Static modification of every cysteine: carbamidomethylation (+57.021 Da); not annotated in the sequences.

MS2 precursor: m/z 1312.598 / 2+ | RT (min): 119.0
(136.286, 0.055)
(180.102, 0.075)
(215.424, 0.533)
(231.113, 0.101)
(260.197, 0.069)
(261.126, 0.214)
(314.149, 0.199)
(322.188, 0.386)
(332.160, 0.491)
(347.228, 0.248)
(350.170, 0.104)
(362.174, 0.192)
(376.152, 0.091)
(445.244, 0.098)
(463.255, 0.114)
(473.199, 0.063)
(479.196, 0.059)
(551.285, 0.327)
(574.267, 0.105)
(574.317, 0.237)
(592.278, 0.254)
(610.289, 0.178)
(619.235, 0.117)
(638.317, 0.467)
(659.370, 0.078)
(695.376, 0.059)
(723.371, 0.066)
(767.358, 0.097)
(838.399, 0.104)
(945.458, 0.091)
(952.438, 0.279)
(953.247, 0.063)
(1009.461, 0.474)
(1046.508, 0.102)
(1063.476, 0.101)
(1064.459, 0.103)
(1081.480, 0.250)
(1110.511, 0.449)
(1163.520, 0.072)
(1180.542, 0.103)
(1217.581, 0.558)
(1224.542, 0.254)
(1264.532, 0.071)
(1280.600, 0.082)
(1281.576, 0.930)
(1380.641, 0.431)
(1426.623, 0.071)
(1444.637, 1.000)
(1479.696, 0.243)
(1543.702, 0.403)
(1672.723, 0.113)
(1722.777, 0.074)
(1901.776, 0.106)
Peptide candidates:
- FTTIM[Oxidation]LDNEVYGNTGGQESGM[Oxidation]SIK (firm, 99%)
Monoisotopic mass: 2623.1782 Da; Explained intensity: 83%; Bonds covered: 17 of 23; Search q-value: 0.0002; Order not shown by the fragments: F1-T3, G15-Q17, G20-M21, I23-K24
Peak labels: 260.197 -> y2+, 347.228 -> y3+, 551.285 -> y5+, 638.317 -> y6+, 767.358 -> y7+, 1009.461 -> y10+, 1110.511 -> y11+, 1224.542 -> y12+, 1281.576 -> y13+, 1444.637 -> y14+, 1543.702 -> y15+, 350.170 -> b3+, 463.255 -> b4+, 610.289 -> b5+, 723.371 -> b6+, 838.399 -> b7+, 952.438 -> b8+, 1081.480 -> b9+, 1180.542 -> b10+, 574.317 -> y6-CH4SO+, 945.458 -> y10-CH4SO+, 1046.508 -> y11-CH4SO+, 1217.581 -> y13-CH4SO+, 1264.532 -> y13-NH3+, 1380.641 -> y14-CH4SO+, 1426.623 -> y14-H2O+, 1479.696 -> y15-CH4SO+, 231.113 -> b2-H2O+, 332.160 -> b3-H2O+, 445.244 -> b4-H2O+, 592.278 -> b5-H2O+, 659.370 -> b6-CH4SO+, 1063.476 -> b9-H2O+, 1064.459 -> b9-NH3+, 1163.520 -> b10-NH3+, 695.376 -> a6+, 1280.600 -> precursor-CH4SO++, 261.126 -> int. IM[Oxidation], 362.174 -> int. TIM[Oxidation], 376.152 -> int. M[Oxidation]LD

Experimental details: Conditions of this sample: organism: microbial mat metagenome (Epsilon- and Gammaproteobacteria); material: filamentous microbial biofilm; setting: shallow-water marine gas vent, about 3 m depth; extract: total protein, Laemmli buffer and urea, in-gel trypsin digest; method: label-free nanoLC-MS/MS, C18, Q Exactive HF, data-dependent acquisition. The proteins underwent trypsin digestion.